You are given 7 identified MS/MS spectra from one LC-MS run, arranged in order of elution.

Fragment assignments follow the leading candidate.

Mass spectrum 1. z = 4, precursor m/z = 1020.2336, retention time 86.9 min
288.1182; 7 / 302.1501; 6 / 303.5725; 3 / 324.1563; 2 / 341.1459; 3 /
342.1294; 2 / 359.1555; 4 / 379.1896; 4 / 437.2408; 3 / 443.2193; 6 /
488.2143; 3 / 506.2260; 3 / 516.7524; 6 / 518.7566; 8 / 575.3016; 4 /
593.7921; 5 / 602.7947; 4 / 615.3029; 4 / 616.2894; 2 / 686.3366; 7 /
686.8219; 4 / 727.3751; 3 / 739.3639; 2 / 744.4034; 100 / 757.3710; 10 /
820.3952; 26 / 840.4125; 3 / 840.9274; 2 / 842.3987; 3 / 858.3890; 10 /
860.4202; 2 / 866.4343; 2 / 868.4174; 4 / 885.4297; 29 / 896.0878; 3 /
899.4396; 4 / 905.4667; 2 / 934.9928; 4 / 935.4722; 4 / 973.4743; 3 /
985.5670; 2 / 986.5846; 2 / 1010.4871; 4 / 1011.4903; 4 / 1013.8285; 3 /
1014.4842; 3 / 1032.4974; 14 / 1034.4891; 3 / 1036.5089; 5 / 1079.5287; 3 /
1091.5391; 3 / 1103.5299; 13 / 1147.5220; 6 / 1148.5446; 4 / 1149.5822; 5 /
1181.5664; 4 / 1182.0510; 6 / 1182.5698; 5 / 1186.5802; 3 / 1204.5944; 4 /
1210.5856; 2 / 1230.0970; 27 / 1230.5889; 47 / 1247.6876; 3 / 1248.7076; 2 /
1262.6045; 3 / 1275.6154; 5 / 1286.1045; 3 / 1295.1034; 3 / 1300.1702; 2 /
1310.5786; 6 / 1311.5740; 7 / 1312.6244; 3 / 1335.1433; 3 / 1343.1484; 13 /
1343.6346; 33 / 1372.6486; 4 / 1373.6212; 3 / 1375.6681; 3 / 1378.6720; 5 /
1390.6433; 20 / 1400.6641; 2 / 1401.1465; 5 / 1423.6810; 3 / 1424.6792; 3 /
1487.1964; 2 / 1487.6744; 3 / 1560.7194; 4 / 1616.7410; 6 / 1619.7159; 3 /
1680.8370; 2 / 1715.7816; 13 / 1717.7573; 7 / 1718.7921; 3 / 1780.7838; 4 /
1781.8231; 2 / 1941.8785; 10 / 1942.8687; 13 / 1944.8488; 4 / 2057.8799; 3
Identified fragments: 744.40 y6 | 973.47 y8 +ND | 1147.52 y9 +C[+71.0371] | 1310.58 y10 +Y | 1423.68 y11 +I | 1560.72 y12 +H | 1780.78 y14 +GY | 1181.57 y19++ | 1230.10 y20++ +P | 820.40 y20+++ | 1343.15 y22++ +PE | 1400.66 y23++ +D | 615.30 b5 | 686.34 b6 +A | 757.37 b7 +A | 379.19 b7++ | 885.43 b8 +Q | 443.22 b8++ | 1032.50 b9 +F | 516.75 b9++ | 1103.53 b10 +A | 1204.59 b11 +T | 602.79 b11++ | 1275.62 b12 +A | 1390.64 b13 +D | 1487.67 b14 +P | 1616.74 b15 +E | 727.38 y6-NH3 | 842.40 y7-NH3 | 1286.10 y21-NH3++ | 739.36 b7-H2O | 868.42 b8-NH3 | 1014.48 b9-H2O | 1186.58 b11-H2O | 593.79 b11-H2O++ | 1372.65 b13-H2O | 1373.62 b13-NH3 | 686.82 b13-H2O++ | 1941.88 b34-H2O++ | 288.12 internal TAD | 324.16 internal PEP | 342.13 internal DPE | 359.16 internal ATAD | 437.24 internal EPPL | 1230.59 y20++ iso1 | 1311.57 y10 iso1 | 1424.68 y11 iso1
Call: KEIEDAAQFATADPEPPLEELGYHIYC[+71.0371]NDPPFEVR isolated at M+3 (99%)
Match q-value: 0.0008; Source protein: Pyruvate dehydrogenase E1 component subunit alpha, somatic form, mitochondrial (PDHA1, A7MB35); Order not fixed by the main ion series: K1-D5, P17-L21, G22-Y23, N28-D29, P30-R35

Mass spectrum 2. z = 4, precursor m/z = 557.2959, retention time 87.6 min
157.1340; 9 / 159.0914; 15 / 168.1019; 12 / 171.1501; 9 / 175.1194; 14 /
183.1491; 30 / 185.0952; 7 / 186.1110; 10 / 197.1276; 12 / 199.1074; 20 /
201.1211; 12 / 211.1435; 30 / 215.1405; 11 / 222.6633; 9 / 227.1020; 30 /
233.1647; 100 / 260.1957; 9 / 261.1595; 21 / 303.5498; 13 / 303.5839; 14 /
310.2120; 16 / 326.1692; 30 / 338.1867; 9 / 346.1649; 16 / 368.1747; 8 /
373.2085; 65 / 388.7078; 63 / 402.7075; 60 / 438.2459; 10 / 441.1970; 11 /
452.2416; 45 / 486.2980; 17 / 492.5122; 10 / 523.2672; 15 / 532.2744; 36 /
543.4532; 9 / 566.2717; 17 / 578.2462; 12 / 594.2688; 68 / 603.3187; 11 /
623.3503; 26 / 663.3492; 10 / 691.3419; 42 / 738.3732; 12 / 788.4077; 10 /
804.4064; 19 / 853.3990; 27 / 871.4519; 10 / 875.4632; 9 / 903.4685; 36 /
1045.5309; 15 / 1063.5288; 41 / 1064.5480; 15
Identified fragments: 373.21 y3 +PEK | 486.30 y4 +I | 623.35 y5 +H | 738.37 y6 +N[+0.9840] | 853.40 y7 +D | 1063.53 y9 +PI | 532.27 y9++ | 261.16 b2 +IF | 1064.55 b9 | 1045.53 y9-H2O | 523.27 y9-H2O++ | 233.16 a2 | 310.21 internal PLV | 326.17 internal PEV | 368.17 internal VMH | 441.20 internal PIDN[+0.9840] | 594.27 internal PEVMH | 691.34 internal PIDN[+0.9840]HI
Call: IFPEVMHPLVPIDN[+0.9840]HIPEK (90%)
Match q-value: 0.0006; Source protein: Syndecan (SDC4, E1BKS1); Order not fixed by the main ion series: I1-F2, P3-L9, P11-I12, P17-K19

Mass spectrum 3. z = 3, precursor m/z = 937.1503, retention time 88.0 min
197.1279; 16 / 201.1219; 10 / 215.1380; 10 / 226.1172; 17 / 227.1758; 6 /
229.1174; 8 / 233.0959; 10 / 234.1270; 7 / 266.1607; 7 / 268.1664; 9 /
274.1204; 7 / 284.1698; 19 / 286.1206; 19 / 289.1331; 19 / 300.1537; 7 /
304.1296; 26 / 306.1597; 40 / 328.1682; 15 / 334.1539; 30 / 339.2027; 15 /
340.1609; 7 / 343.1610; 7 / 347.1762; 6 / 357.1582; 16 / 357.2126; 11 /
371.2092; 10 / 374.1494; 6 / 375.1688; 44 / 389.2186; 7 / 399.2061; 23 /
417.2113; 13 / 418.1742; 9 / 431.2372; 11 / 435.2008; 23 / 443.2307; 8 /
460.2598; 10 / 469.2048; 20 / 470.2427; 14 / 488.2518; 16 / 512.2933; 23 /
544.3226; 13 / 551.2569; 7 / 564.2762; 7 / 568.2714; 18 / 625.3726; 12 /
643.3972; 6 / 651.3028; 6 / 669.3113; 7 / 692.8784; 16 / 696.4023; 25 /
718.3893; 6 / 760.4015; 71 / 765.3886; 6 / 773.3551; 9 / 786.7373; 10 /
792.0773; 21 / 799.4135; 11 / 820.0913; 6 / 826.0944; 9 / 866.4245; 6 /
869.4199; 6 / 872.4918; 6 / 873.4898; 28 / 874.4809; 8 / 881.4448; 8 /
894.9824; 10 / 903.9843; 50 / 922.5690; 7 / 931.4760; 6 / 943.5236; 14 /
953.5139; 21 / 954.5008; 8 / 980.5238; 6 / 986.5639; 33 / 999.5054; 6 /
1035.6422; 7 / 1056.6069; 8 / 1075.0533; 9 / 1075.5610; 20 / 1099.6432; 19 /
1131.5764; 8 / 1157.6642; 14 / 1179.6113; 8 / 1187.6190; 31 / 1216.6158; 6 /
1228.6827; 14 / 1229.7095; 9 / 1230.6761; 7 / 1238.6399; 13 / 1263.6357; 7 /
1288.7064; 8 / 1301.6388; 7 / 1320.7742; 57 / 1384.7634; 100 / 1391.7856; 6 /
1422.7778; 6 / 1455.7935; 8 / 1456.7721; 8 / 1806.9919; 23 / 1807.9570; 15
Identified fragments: 284.17 y2 +HK | 431.24 y3 +F | 544.32 y4 +L | 643.40 y5 +V | 872.49 y8 +SAA | 943.52 y9 +A | 1056.61 y10 +L | 1157.66 y11 +T | 1228.68 y12 +A | 1422.78 y14 +GH | 903.98 y17++ +PLC[+71.0371] | 953.51 y18++ +V | 1075.05 y20++ +NE | 1187.62 y22++ +PQ | 792.08 y22+++ | 334.15 b2 +WF | 435.20 b3 +T | 266.16 y2-H2O | 894.98 y17-H2O++ | 306.16 a2 | 340.16 internal PQN | 343.16 internal NEV | 357.21 internal ATLA | 469.20 internal PQNE | 568.27 internal PQNEV | 873.49 y8 iso1 | 1075.56 y20++ iso1
Call: WFTPQNEVPLC[+71.0371]GHATLASAAVLFHK isolated at M+1 (98%)
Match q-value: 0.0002; Source protein: Phenazine biosynthesis-like domain-containing protein (PBLD, Q2HJF4); Order not fixed by the main ion series: W1-F2, P4-Q5, N6-E7, P9-C11, G12-H13, S18-A20, H24-K25

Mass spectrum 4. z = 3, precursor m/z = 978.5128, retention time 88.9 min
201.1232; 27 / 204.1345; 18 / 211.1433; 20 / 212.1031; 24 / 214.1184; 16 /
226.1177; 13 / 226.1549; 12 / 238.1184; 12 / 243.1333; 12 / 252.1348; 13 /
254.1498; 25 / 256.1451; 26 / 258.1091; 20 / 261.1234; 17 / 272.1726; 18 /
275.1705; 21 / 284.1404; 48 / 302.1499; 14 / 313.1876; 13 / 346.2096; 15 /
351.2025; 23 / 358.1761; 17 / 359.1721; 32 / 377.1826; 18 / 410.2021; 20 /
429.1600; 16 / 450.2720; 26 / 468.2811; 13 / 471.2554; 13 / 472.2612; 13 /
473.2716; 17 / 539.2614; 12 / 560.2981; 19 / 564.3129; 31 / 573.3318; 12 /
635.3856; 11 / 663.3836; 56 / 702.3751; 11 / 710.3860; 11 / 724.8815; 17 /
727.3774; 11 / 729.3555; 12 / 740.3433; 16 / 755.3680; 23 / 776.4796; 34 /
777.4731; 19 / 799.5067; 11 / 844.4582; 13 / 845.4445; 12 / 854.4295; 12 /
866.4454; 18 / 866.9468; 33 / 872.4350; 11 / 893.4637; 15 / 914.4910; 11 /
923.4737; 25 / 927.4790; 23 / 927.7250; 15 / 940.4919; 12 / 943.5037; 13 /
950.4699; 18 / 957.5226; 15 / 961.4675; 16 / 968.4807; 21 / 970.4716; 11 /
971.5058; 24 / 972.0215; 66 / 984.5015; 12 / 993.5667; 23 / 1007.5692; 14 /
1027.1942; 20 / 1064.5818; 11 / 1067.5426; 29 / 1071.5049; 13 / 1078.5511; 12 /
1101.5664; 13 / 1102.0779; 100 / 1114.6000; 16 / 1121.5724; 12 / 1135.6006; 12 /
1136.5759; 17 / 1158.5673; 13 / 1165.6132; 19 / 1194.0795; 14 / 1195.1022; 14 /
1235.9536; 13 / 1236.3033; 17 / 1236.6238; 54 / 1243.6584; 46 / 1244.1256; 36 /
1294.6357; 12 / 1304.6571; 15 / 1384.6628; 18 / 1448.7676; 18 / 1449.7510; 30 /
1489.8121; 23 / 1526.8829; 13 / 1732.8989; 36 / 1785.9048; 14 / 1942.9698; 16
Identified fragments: 275.17 y3 +GAK | 473.27 y5 +PT | 560.30 y6 +S | 844.46 y9 +GQV | 957.52 y10 +L | 1165.61 y12 +HA | 1448.77 y14 +PW | 724.88 y14++ | 866.45 y16++ +PW | 971.51 y18++ +PL | 1101.57 y20++ +PY | 201.12 b2 +VT | 729.36 b7 | 1136.58 b20++ | 940.49 y10-NH3 | 914.49 y17-NH3++ | 254.15 b3-H2O | 866.95 y16++ iso1 | 1102.08 y20++ iso1
Call: VTASSPWPYPLPWPWHALGQVSPTGAK isolated at M+3 (90%)
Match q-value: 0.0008; Order not fixed by the main ion series: V1-T2, A3-W7, P8-Y9, P10-L11, P12-W13, P14-W15, H16-A17, G19-Q20, P23-T24, G25-K27

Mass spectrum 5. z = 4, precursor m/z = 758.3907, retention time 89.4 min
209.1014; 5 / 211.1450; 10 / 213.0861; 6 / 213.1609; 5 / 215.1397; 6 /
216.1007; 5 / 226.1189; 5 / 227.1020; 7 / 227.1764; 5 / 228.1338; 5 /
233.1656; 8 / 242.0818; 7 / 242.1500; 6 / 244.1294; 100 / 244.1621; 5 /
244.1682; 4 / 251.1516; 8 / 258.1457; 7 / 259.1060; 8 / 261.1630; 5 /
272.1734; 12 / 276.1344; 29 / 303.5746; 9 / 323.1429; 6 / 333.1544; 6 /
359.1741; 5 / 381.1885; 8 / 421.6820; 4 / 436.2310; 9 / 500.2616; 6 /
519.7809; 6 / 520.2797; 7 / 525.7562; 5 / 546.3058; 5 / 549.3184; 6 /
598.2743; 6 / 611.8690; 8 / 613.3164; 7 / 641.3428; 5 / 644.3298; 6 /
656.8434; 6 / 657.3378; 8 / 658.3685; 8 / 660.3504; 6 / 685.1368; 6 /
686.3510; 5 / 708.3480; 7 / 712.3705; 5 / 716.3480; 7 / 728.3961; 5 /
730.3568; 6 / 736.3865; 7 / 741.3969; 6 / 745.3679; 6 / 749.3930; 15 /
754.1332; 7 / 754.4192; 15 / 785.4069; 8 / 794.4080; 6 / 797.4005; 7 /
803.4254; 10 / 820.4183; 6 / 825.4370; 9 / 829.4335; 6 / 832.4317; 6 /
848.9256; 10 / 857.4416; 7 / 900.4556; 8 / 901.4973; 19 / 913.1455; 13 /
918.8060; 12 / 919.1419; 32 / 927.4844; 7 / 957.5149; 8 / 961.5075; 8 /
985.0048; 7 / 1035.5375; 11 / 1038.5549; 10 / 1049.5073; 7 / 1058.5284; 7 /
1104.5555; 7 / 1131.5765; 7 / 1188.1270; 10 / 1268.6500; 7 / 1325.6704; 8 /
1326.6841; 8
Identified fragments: 244.13 y2 +PQ | 381.19 y3 +H | 641.34 y5 +FL | 754.42 y6 +L | 901.50 y7 +F | 1038.55 y8 +H | 519.78 y8++ | 1325.67 y11 +TDA | 820.42 y14++ +TNV | 848.93 y15++ +G | 918.81 y26+++ | 276.13 b2 +FQ | 333.15 b3 +G | 598.27 b6 +GAH | 961.51 b9 +LLH | 1268.65 b24++ | 226.12 y2-H2O | 227.10 y2-NH3 | 259.11 b2-NH3 | 794.41 b16-H2O++ | 520.28 y8++ iso1 | 919.14 y26+++ iso1 | 1326.68 y11 iso1
Call: FQGGAHLLHTGLTGTNVTDAHFLFLHPQ isolated at M+1 (99%)
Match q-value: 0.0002; Source protein: Glycerate kinase (GLYCTK, Q2KJF7); Order not fixed by the main ion series: F1-Q2, G4-H6, L7-H9, T10-T13, T15-V17, T18-A20, P27-Q28

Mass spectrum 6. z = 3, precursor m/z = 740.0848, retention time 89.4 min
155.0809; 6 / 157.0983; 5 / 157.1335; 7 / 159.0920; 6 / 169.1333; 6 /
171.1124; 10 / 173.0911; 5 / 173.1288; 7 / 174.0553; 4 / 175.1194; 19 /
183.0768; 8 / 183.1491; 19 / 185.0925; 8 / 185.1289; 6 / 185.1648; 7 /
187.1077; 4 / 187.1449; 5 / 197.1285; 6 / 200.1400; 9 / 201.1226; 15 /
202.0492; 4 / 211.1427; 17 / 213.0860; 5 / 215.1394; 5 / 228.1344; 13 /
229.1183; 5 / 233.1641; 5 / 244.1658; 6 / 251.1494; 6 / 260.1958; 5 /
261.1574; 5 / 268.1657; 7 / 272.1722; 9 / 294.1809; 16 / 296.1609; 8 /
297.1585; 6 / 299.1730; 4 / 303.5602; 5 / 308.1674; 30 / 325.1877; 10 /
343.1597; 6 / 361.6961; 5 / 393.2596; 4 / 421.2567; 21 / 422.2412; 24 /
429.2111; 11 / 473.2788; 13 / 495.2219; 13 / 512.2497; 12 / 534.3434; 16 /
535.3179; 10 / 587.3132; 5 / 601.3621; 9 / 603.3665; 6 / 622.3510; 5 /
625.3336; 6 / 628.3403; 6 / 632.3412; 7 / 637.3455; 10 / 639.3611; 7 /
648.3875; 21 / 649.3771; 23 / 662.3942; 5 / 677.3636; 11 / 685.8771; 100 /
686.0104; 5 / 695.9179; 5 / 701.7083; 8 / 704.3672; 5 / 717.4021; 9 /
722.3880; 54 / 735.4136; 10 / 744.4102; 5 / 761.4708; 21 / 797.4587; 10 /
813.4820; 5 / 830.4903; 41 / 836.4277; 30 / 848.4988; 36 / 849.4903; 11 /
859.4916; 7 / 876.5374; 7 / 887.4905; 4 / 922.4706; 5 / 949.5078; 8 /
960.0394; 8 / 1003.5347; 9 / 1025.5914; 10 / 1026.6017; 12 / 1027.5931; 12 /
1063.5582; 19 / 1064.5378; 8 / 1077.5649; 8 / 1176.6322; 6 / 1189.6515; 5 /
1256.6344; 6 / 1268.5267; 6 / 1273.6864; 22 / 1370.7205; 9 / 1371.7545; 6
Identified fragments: 294.18 y2 +FK | 512.25 y3 +W[+31.9898] | 625.33 y4 +L | 722.39 y5 +P | 361.70 y5++ | 836.43 y6 +N | 949.51 y7 +L | 1063.56 y8 +N | 1176.63 y9 +L | 1273.69 y10 +P | 637.35 y10++ | 685.88 y11++ +P | 171.11 b2 +VA | 308.17 b3 +H | 421.26 b4 +I | 534.34 b5 +L | 648.39 b6 +N | 761.47 b7 +L | 848.50 b8 +S | 473.28 b9++ +P | 797.46 b15++ | 495.22 y3-NH3 | 677.36 y11-NH3++ | 830.49 b8-H2O | 1025.59 b10-NH3 | 393.26 a4 | 157.10 internal SP-CO | 173.13 internal LS-CO | 183.15 internal PL-CO | 185.09 internal SP | 200.14 internal LN-CO | 201.12 internal LS | 211.14 internal PL | 228.13 internal LN | 251.15 internal HI | 325.19 internal PLN | 422.24 internal PPLN | 429.21 internal PLW[+31.9898] | 159.09 immonium W | 1026.60 b10-NH3 iso1
Call: VAHILNLSPPLNLNPLW[+31.9898]FK (90%)
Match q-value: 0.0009; Source protein: Hydroxysteroid dehydrogenase-like protein 2 (HSDL2, A4FUZ6); Order not fixed by the main ion series: V1-A2, F18-K19

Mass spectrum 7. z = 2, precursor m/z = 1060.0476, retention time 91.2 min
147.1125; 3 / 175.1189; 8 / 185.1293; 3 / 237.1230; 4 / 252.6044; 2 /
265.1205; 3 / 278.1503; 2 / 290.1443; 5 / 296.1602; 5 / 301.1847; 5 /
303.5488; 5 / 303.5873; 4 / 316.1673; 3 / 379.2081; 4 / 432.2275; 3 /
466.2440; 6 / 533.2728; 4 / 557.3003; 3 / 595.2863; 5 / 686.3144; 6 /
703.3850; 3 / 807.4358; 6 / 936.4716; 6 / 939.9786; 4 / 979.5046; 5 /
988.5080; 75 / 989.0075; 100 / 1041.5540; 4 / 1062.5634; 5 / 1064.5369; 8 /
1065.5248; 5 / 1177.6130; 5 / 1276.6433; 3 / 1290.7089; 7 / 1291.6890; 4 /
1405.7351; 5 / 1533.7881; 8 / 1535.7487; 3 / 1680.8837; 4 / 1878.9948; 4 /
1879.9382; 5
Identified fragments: 175.12 y1 +R | 379.21 y3 +FG | 466.24 y4 +S | 595.29 y5 +E | 807.44 y7 +LV | 936.47 y8 +E | 1064.54 y9 +Q | 1177.61 y10 +I | 1290.71 y11 +L | 1405.74 y12 +D | 1533.79 y14 +GA | 1680.88 y15 +F | 1878.99 y17 +PT | 939.98 y17++ | 988.51 y18++ +P | 979.50 y18-H2O++ | 278.15 internal PPT-H2O | 296.16 internal PPT | 989.01 y18++ iso1
Call: AAPPTFGADLIQELVESFGR isolated at M+1 (99%)
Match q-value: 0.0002; Source protein: Serine/threonine-protein phosphatase 4 regulatory subunit 1 (PPP4R1, A0AAA9RZ41); Order not fixed by the main ion series: P4-T5, G7-A8, L14-V15, F18-G19

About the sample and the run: This sample is of Bos taurus origin. Conditions of this sample: strain: German Holstein; material: kidney cortex and medulla; medium: total mixed ration, 15% crude protein. Digestion: trypsin. The peptides were measured on Q Exactive HF.